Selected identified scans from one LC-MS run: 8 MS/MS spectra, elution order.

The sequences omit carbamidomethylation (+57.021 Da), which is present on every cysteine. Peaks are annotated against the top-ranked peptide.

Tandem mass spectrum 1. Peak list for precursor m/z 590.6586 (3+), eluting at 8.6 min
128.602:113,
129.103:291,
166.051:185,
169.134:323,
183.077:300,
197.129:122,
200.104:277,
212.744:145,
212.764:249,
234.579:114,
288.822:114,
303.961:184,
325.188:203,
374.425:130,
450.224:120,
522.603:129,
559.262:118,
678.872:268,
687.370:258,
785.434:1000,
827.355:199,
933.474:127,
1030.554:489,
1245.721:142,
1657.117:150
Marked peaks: 450.22: y4, 1030.55: y9, 687.37: y12^2 +QSK, 785.43: y14^2 +PV, 200.10: b2 +AQ, 129.10: y1-H2O, 678.87: y12-NH3^2, 183.08: b2-NH3, 169.13: internal PV-CO, 197.13: internal PV, 325.19: internal QPV
Peptide: AQPVQSKPQKVQTSDK as its M+1 isotope (prob. 0.90)
Mods: none; Taxon: Mus musculus; Order taken from the database: A1-Q2, P3-V4, Q5-K7, P8-Q12, T13-K16

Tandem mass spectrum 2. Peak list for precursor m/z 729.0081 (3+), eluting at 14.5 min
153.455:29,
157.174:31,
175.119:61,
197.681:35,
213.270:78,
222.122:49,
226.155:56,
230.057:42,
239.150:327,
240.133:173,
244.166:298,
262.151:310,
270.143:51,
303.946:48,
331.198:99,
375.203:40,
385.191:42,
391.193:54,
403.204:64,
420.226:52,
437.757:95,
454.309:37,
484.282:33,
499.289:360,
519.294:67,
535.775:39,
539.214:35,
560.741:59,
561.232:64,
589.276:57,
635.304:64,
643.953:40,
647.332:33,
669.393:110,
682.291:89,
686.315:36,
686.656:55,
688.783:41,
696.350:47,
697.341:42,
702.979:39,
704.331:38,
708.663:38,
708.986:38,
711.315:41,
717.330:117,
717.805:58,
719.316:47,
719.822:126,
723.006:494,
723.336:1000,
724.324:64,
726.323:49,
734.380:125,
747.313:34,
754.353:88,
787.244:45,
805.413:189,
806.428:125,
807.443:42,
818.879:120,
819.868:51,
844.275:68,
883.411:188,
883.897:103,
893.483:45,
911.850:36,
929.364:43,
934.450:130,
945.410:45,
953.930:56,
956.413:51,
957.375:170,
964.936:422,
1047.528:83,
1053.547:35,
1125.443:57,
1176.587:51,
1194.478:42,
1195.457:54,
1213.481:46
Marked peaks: 175.12: y1 +R, 262.15: y2 +S, 391.19: y3 +E, 519.29: y4 +K, 734.38: y6 +SQ, 805.41: y7 +A, 403.20: y7^2, 934.45: y8 +E, 1047.53: y9 +L, 635.30: y11^2 +AE(+21.98), 754.35: y13^2 +TH, 818.88: y14^2 +E, 883.41: y15^2 +E, 964.94: y16^2 +Y, 420.23: b3 +QKY, 726.32: b12^2, 956.41: y16-NH3^2, 239.15: b2-H2O, 240.13: b2-NH3, 560.74: b9-H2O^2, 561.23: b9-NH3^2, 682.29: b11-NH3^2, 717.33: b12-H2O^2, 717.81: b12-NH3^2, 953.93: b16-NH3^2, 723.01: p-H2O^3, 723.34: p-NH3^3
Peptide: QKYEETHAELEASQKESR + a sodium ion in place of a proton (+21.982 Da) (site open) (prob. 0.90)
Taxon: Mus musculus

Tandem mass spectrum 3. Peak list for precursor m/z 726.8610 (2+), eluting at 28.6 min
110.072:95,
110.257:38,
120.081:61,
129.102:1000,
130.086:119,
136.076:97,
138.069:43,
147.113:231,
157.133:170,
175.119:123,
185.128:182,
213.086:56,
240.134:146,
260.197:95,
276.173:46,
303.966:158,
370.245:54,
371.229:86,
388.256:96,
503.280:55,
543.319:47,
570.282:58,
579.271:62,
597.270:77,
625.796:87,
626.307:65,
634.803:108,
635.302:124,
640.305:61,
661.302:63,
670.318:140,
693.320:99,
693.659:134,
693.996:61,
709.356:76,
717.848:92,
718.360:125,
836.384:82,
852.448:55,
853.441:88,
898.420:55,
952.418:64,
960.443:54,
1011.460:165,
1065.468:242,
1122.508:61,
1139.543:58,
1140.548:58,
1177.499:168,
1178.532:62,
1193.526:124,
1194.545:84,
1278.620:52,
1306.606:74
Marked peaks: 147.11: y1 +K, 260.20: y2 +L, 388.26: y3 +Q, 503.28: y4 +D, 1011.46: y8, 1139.54: y9 +K, 570.28: y9^2, 634.80: y10^2 +E, 670.32: y11^2 +A, 185.13: b2 +IA, 579.27: b5 +EKD(+21.98), 1065.47: b9, 1193.53: b10 +Q, 597.27: b10^2, 1306.61: b11 +L, 129.10: y1-H2O, 130.09: y1-NH3, 370.25: y3-H2O, 371.23: y3-NH3, 1122.51: y9-NH3, 625.80: y10-H2O^2, 157.13: a2, 1278.62: a11, 717.85: p-H2O^2, 718.36: p-NH3^2, 635.30: y10^2 isotope, 1140.55: y9 isotope
Peptide: IAEKDEEIDQLK plus a sodium ion in place of a proton (+21.982 Da), site not determined (prob. 0.90)

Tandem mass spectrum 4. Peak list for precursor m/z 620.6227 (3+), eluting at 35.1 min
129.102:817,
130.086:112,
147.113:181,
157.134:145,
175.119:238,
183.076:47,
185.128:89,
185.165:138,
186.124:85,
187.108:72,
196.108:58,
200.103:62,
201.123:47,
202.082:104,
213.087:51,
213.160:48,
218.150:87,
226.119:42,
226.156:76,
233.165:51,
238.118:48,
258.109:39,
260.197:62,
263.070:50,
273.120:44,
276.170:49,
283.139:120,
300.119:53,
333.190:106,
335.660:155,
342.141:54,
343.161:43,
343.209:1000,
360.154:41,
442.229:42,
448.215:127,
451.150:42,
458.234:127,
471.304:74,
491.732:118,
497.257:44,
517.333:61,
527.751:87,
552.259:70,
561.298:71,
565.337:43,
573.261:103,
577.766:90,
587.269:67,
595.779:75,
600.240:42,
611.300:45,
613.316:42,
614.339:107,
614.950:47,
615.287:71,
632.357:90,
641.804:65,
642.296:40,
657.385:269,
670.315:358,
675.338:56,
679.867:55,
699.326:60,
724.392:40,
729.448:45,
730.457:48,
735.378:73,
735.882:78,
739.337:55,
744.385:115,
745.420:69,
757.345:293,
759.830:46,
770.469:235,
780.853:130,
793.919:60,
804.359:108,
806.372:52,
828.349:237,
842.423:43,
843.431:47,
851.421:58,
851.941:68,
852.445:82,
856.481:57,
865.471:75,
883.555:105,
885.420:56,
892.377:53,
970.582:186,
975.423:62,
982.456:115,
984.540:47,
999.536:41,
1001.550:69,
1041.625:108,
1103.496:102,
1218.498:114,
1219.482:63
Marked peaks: 175.12: y1 +R, 343.21: y3 +PA, 458.23: y4 +D, 573.26: y5 +D, 670.32: y6 +P, 335.66: y6^2, 757.35: y7 +S, 641.80: y11^2, 699.33: y12^2 +D, 780.85: y13^2 +Y, 828.35: b7, 975.42: b8 +F, 552.26: b9^2 +K, 595.78: b10^2 +S, 739.34: y7-H2O, 283.14: b3-NH3, 587.27: b10-NH3^2, 614.95: p-NH3^3, 300.12: internal SPD, 615.29: p-NH3^3 isotope
Peptide: NGKYDLDFKSPDDPAR with a sodium ion in place of a proton (+21.982 Da); the site is not settled (prob. 0.90)
Taxon: Mus musculus

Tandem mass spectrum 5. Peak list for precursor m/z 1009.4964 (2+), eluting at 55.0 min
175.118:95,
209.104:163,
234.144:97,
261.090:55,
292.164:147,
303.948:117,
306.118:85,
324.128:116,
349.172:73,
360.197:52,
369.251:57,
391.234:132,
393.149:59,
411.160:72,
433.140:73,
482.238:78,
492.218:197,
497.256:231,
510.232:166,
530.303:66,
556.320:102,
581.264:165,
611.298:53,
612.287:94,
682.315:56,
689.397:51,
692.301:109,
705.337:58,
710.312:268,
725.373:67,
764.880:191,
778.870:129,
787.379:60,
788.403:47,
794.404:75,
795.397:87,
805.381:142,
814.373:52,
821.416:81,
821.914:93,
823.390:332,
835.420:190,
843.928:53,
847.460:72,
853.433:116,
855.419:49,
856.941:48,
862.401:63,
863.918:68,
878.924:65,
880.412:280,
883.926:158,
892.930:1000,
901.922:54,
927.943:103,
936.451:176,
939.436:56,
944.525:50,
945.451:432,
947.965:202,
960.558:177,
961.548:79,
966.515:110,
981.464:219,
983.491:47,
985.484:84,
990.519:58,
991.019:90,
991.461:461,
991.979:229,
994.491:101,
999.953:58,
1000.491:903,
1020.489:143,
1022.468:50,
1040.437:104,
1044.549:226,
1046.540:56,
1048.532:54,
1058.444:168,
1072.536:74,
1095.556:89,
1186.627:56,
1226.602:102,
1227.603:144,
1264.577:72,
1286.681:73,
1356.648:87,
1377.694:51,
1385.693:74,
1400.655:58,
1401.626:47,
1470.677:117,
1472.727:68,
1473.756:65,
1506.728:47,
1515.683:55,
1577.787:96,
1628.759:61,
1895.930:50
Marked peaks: 234.14: y2 +SK, 349.17: y3 +D, 794.40: y7, 1058.44: y9 +PE(+37.95), 1400.66: y13, 814.37: y15^2 +LN, 863.92: y16^2 +V, 292.16: b2 +YK, 391.23: b3 +V, 689.40: b6 +LNA, 847.46: b8 +SA, 960.56: b9 +I, 705.34: b13^2, 778.87: b14^2 +F, 835.42: b15^2 +I, 892.93: b16^2 +D, 936.45: b17^2 +S, 1040.44: y9-H2O, 692.30: y13-NH3^2, 805.38: y15-H2O^2, 855.42: y16-NH3^2, 1264.58: b12-NH3, 883.93: b16-H2O^2, 927.94: b17-NH3^2, 1000.49: p-H2O^2
Peptide: YKVLNASAIPEGQFIDSK and a calcium ion in place of two protons (+37.947 Da), position not fixed by the fragments (prob. 0.90)

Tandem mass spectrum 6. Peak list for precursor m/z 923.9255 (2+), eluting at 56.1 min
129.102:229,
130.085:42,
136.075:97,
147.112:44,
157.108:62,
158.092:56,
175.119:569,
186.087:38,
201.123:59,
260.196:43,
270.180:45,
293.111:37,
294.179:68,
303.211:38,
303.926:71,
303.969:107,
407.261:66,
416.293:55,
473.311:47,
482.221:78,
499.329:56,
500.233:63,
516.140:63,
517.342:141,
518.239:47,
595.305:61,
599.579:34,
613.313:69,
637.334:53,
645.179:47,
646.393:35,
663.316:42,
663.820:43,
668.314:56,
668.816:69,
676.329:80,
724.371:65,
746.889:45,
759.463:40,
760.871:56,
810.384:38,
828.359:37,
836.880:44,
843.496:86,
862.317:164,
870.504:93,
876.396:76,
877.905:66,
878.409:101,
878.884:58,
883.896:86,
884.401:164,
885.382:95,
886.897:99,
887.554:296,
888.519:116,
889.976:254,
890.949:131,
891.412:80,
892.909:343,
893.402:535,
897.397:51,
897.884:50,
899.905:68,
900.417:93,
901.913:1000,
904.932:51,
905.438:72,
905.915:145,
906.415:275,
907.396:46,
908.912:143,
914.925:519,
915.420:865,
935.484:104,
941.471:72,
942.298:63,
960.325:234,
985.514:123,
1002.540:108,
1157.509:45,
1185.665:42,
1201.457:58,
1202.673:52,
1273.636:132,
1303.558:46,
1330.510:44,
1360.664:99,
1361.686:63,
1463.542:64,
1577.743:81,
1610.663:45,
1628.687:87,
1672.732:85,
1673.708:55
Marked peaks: 175.12: y1 +R, 303.21: y2 +K, 416.29: y3 +L, 517.34: y4 +T, 646.39: y5 +E, 759.46: y6 +L, 1002.54: y8 +DQ, 1202.67: y10 +SL, 186.09: b2 +NA, 516.14: b4 +YE(+37.95), 645.18: b5 +E, 960.33: b8 +SLD, 1201.46: b10 +QL, 1330.51: b11 +E, 1672.73: b14 +TLK, 836.88: b14^2, 157.11: y1-H2O, 499.33: y4-H2O, 870.50: y7-NH3, 985.51: y8-NH3, 1185.67: y10-NH3, 942.30: b8-H2O, 828.36: b14-NH3^2, 158.09: a2, 914.93: p-H2O^2, 915.42: p-NH3^2, 136.08: imm. Y
Peptide: NAYEESLDQLETLKR + a calcium ion in place of two protons (+37.947 Da) (site open) (prob. 0.90)

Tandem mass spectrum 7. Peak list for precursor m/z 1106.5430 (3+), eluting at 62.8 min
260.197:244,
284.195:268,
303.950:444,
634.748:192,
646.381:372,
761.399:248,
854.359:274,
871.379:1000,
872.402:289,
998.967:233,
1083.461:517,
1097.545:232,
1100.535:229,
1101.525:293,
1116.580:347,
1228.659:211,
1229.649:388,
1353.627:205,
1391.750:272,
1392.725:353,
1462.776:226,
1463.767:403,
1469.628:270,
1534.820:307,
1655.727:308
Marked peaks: 260.20: y2 +LK, 646.38: y6, 761.40: y7 +N(+0.98), 1116.58: y10 +QNL, 1229.65: y11 +L, 1392.73: y12 +Y, 1463.77: y13 +A, 1534.82: y14 +A, 871.38: b7, 1083.46: b9 +PD, 1469.63: b13, 1655.73: b15 +AD, 1101.53: b20^2, 854.36: b7-NH3, 1100.54: p-H2O^3
Peptide: QREEQAEPDGTEVADKAAYLQNLN(+0.98)SADLLK (prob. 0.85)
Mods: deamidation on N24; Error: +0.4 ppm; Taxon: Mus musculus; Order taken from the database: Q1-E7, P8-D9, G10-V13, A14-D15, Q21-L23, S25-L28, L29-K30

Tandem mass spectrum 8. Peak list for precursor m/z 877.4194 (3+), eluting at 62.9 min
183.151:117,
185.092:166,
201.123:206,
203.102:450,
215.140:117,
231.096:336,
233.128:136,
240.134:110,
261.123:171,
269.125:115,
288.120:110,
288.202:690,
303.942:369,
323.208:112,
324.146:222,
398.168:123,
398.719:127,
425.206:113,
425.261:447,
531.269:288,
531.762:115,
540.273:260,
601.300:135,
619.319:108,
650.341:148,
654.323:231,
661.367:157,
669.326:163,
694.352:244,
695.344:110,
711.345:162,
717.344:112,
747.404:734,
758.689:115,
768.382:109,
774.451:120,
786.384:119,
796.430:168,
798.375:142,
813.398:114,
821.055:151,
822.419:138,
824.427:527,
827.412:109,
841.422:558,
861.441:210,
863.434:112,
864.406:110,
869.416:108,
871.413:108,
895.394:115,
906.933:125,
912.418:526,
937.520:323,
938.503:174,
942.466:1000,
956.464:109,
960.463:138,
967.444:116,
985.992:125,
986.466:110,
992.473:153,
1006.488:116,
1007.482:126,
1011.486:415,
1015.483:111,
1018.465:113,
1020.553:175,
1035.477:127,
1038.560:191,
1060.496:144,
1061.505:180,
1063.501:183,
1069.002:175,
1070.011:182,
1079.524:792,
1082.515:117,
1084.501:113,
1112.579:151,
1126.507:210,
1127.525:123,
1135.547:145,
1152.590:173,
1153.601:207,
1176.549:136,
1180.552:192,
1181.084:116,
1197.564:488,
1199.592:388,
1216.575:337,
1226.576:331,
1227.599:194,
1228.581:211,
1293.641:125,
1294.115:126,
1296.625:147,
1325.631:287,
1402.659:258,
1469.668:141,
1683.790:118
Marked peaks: 288.20: y2 +LR, 425.26: y3 +H, 669.33: y5 +ED, 798.38: y6 +E, 912.42: y7 +N, 1011.49: y8 +V, 1197.56: y9 +W, 1296.63: y10 +V, 822.42: y13^2 +SFL, 1069.00: y17^2, 758.69: y18^3 +H, 717.34: b12^2, 1228.58: b20^2, 895.39: y7-NH3, 1180.55: y9-NH3, 813.40: y13-H2O^2, 1060.50: y17-NH3^2, 871.41: p-H2O^3
Peptide: GIWHNDNKSFLVWVNEEDHLR with a sodium ion in place of a proton (+21.982 Da); the site is not settled (prob. 0.90)
Taxon: Mus musculus

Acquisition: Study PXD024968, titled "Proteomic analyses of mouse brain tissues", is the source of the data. The sample is from Mus musculus. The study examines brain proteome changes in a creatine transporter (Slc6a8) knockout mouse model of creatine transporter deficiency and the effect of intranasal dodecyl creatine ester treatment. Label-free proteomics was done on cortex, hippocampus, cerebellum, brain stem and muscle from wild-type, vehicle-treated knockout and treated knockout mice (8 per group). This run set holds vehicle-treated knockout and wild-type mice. Digestion: trypsin. For these measurements the instrument was Q Exactive HF and fragmentation was done by HCD.